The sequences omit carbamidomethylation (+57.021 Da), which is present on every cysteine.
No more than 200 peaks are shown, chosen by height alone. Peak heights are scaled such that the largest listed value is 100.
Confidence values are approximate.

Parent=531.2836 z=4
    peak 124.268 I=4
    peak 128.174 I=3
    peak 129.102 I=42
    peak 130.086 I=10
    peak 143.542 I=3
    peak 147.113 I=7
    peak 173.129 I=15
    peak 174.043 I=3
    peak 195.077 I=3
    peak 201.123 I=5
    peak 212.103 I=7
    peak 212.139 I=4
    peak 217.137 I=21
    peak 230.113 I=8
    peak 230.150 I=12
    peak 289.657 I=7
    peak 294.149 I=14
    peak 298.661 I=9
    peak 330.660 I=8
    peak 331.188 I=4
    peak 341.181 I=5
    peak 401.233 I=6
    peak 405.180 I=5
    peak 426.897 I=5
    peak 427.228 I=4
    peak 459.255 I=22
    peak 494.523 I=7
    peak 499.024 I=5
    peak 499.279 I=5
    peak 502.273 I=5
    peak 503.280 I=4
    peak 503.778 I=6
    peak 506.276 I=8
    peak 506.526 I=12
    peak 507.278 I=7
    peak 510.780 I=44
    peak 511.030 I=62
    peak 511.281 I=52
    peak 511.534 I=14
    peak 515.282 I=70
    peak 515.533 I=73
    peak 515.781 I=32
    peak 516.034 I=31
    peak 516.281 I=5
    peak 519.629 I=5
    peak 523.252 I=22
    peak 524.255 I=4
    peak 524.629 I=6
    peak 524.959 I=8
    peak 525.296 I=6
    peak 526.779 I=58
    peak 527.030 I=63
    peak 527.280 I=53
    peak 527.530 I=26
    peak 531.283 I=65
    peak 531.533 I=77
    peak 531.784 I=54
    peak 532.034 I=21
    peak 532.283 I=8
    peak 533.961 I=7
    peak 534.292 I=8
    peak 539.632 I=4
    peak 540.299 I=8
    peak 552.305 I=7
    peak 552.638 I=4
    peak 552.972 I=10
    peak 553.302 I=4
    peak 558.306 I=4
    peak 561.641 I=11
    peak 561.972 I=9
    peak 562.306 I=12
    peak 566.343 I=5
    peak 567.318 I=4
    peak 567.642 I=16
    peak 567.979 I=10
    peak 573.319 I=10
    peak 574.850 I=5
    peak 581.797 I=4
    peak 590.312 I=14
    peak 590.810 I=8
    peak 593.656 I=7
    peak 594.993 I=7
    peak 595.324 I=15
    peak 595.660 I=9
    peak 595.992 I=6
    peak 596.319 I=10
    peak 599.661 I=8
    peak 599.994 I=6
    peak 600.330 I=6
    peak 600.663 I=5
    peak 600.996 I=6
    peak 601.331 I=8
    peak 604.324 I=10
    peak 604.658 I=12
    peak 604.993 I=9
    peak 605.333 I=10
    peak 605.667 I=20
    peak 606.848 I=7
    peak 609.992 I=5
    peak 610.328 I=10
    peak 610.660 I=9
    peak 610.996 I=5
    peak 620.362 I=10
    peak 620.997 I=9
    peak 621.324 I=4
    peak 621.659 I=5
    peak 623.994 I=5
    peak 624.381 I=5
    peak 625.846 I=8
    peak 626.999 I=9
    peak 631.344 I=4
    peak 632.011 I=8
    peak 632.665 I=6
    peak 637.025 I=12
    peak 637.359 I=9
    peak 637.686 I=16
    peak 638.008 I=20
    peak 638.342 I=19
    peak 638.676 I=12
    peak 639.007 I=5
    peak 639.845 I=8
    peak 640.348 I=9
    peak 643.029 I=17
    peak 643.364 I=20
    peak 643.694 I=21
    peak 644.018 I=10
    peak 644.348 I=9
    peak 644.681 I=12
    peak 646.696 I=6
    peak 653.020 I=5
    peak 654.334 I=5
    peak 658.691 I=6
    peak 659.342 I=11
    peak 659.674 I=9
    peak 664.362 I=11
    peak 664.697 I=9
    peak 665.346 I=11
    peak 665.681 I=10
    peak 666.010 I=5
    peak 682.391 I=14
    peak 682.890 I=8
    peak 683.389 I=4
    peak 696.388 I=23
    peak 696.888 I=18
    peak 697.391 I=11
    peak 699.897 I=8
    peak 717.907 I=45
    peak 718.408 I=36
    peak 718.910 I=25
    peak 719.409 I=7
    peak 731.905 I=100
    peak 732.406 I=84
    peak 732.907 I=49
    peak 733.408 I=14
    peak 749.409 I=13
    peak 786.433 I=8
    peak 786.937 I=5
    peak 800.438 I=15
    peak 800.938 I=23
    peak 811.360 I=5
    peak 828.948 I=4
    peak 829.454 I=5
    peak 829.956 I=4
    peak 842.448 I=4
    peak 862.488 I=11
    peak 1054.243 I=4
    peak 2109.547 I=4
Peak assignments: 147.113 -> y1, 294.149 -> y2, 523.252 -> y4, 330.660 -> y5^2, 606.848 -> y10^2, 699.897 -> y12^2, 664.362 -> y16^3, 401.233 -> b3, 201.123 -> b3^2, 811.360 -> b6, 590.312 -> b9^2, 639.845 -> b10^2, 426.897 -> b10^3, 696.388 -> b11^2, 731.905 -> b12^2, 800.438 -> b13^2, 533.961 -> b13^3, 567.642 -> b14^3, 610.328 -> b15^3, 659.342 -> b16^3, 129.102 -> y1-H2O, 130.086 -> y1-NH3, 230.150 -> y2-CH4SO, 405.180 -> y3-NH3, 459.255 -> y4-CH4SO, 596.319 -> y5-CH4SO, 298.661 -> y5-CH4SO^2, 574.850 -> y10-CH4SO^2, 581.797 -> b9-NH3^2, 842.448 -> b14-NH3^2, 217.137 -> a2, 515.282 -> precursor-CH4SO^4, 526.779 -> precursor-H2O^4, 527.030 -> precursor-NH3^4, 531.283 -> precursor^4, 427.228 -> b10^3 isotope, 515.533 -> precursor-CH4SO^4 isotope, 515.781 -> precursor-CH4SO^4 2nd isotope, 516.034 -> precursor-CH4SO^4 3rd isotope, 524.255 -> y4 isotope, 527.280 -> precursor-NH3^4 isotope, 527.530 -> precursor-NH3^4 2nd isotope, 531.533 -> precursor^4 isotope, 531.784 -> precursor^4 2nd isotope, 532.034 -> precursor^4 3rd isotope, 534.292 -> b13^3 isotope, 567.979 -> b14^3 isotope, 590.810 -> b9^2 isotope, 610.660 -> b15^3 isotope, 610.996 -> b15^3 2nd isotope, 640.348 -> b10^2 isotope, 659.674 -> b16^3 isotope, 664.697 -> y16^3 isotope, 696.888 -> b11^2 isotope, 697.391 -> b11^2 2nd isotope, 732.406 -> b12^2 isotope, 732.907 -> b12^2 2nd isotope, 733.408 -> b12^2 3rd isotope, 800.938 -> b13^2 isotope
Candidate: MIRYCSVIRVIAHTQM(+15.99)K
ID confidence: 0.99
Could also be: none found
Modified residues: oxidation on M16; Elemental formula: C91H156N28O24S3; Calculated monoisotopic mass: 2121.1009 Da; Precursor mass error: +2.0 ppm; Intensity explained: 56%; Cleavages seen: 13 of 16; Protein: 60S ribosomal protein L3 (LOC113506956, A0A7E5WYP5); Protein positions: 153-169; Order not shown by the fragments: I2-R3, Y4-C5, I8-R9

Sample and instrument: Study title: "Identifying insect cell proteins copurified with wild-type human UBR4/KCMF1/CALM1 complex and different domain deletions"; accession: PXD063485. This one is from Trichoplusia ni. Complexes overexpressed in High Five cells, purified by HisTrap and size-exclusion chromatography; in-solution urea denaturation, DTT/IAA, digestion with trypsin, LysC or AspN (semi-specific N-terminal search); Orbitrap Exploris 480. Recorded for this sample: strain: High Five cells; material: purified recombinant human UBR4/KCMF1/CALM1 complex with copurified insect proteins; extract: HisTrap affinity and size-exclusion purification. enzyme=trypsin. Fragmentation by HCD; spectra measured on Orbitrap Exploris 480.